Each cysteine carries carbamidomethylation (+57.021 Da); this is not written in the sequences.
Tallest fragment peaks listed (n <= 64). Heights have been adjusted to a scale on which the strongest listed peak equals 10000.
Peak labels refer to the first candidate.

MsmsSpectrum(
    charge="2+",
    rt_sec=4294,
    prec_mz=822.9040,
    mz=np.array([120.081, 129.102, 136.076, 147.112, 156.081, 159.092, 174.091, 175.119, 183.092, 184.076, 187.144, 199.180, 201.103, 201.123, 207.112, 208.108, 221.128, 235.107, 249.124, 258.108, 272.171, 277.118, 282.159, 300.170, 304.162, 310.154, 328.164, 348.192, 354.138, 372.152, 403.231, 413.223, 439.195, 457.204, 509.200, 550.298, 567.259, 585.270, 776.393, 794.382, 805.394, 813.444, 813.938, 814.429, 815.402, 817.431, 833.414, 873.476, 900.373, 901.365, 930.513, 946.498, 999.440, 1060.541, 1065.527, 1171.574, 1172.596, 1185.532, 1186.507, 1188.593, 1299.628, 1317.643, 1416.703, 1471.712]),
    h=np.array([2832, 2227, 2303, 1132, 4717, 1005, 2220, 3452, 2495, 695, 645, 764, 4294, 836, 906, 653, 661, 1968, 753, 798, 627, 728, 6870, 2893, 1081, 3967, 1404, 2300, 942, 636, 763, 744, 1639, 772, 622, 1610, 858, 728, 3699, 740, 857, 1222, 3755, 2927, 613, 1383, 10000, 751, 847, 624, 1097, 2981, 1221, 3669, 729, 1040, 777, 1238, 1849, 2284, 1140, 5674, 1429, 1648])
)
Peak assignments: 120.081 (imm. F) | 159.092 (imm. W) | 175.119 (y1) | 201.103 (a1) | 249.124 (int(EF-CO)) | 258.108 (int(EQ)) | 277.118 (int(EF)) | 300.170 (a2) | 304.162 (y2) | 310.154 (b2-H2O) | 328.164 (b2) | 354.138 (int(EQN-H2O)) | 372.152 (int(EQN)) | 403.231 (y3) | 439.195 (b3-H2O) | 457.204 (b3) | 550.298 (y4) | 567.259 (b4-H2O) | 585.270 (b4) | 776.393 (y6) | 794.382 (b6-H2O) | 815.402 (y7-H2O) | 833.414 (y7) | 946.498 (y8) | 1060.541 (y9) | 1171.574 (y10-NH3) | 1188.593 (y10) | 1299.628 (y11-H2O) | 1317.643 (y11) | 1416.703 (y12)
Candidates, best first:
#1 [+42.0106]-WVEQNLGPEFVER, probability 0.85
Modified residues: acetylation on the N-terminus
Elemental formula: C75H109N19O23
Theoretical neutral mass: 1643.7944 Da
Precursor error: -0.6 ppm
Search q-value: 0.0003
Protein: 5'(3')-deoxyribonucleotidase, cytosolic type (Nt5c, Q9JM14)
Residues: 117-129
Organism: Mus musculus
Precursor neutral mass: 1643.793 Da
Residues the ladder does not order: P8-E9

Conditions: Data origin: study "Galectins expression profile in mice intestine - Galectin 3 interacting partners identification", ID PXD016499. Sampled organism(s): Mus musculus. The sample: strain: C57BL/6; material: jejunum enterocytes. Digestion enzyme: trypsin. Fragmentation type: HCD.